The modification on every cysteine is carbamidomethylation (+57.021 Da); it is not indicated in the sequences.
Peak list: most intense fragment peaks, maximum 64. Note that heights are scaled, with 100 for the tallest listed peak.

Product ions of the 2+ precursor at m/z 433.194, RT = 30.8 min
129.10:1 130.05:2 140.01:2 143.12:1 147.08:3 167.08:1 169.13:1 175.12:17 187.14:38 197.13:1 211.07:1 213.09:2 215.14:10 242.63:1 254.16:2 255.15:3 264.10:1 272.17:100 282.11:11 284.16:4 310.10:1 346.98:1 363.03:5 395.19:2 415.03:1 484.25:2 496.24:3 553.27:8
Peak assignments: y1 +R = 175.12, y2 +P = 272.17, y4 +PD = 484.25, y4 2+ = 242.63, b2 +TL = 215.14, y2-H2O = 254.16, y2-NH3 = 255.15, y5-H3PO4 = 553.27, b2-H2O = 197.13, b3-H3PO4 = 284.16, b5-H3PO4 = 496.24, a2 = 187.14, internal PD = 213.09
Suggested sequence: TLS[Phospho]PDPR
Confidence in the match: high
Backbone bonds with an ion: 4 of 6; From protein: Poly(A)-specific ribonuclease PARN (Parn, Q8VDG3); Residues: 554-560; Species: Mus musculus; Order not shown by the fragments: T1-L2, P4-D5

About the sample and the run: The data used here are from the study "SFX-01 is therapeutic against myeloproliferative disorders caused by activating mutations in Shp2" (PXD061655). Material from Mus musculus was analysed. Experimental condition: material: CD11b+ myeloid bone marrow cells; genotype: Ptpn11 D61G heterozygous; time: 2 h; medium: serum-free medium; extract: TiO2-enriched phosphopeptides. Digested with trypsin. Note that the instrument was Q Exactive.